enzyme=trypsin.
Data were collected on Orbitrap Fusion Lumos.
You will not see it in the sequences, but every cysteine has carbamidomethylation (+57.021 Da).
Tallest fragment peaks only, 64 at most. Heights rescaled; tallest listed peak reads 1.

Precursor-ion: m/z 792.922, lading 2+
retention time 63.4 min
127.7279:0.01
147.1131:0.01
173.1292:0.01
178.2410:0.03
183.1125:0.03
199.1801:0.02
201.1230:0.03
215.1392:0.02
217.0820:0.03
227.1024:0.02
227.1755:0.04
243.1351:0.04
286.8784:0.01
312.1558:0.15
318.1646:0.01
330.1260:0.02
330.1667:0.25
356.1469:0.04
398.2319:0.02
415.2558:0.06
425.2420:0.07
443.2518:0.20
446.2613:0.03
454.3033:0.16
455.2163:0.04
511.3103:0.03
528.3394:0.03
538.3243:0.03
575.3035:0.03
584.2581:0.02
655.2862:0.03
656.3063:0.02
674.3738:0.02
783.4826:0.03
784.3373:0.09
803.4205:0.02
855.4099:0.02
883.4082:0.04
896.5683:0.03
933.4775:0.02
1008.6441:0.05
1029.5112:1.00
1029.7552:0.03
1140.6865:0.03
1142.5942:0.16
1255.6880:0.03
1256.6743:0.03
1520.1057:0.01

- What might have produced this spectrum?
  #1 LSELLPEEVEAEVK, almost certain, 99%

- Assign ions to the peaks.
  147.1131	y1
173.1292	a2
183.1125	b2-H2O
199.1801	LL-CO internal
201.1230	b2
215.1392	EL-CO internal
217.0820	SE internal
227.1024	PE internal
227.1755	LL internal
243.1351	EL internal
312.1558	b3-H2O
330.1667	b3
356.1469	PEE internal
415.2558	a4
425.2420	b4-H2O
443.2518	b4
446.2613	y4
455.2163	PEEV internal
538.3243	b5-H2O
575.3035	y5
584.2581	PEEVE internal
674.3738	y6
803.4205	y7
1029.5112	y9
1142.5942	y10
1255.6880	y11

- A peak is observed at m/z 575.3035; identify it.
  It is y5 at m/z 575.3035: the last 5 residues (EAEVK), charge 1+.

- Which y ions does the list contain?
  y1, y4, y5, y6, y7, y9, y10 and y11.

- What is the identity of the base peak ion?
  You are looking at y9 at m/z 1029.5112, which corresponds to the last 9 residues (PEEVEAEVK), charge 1+.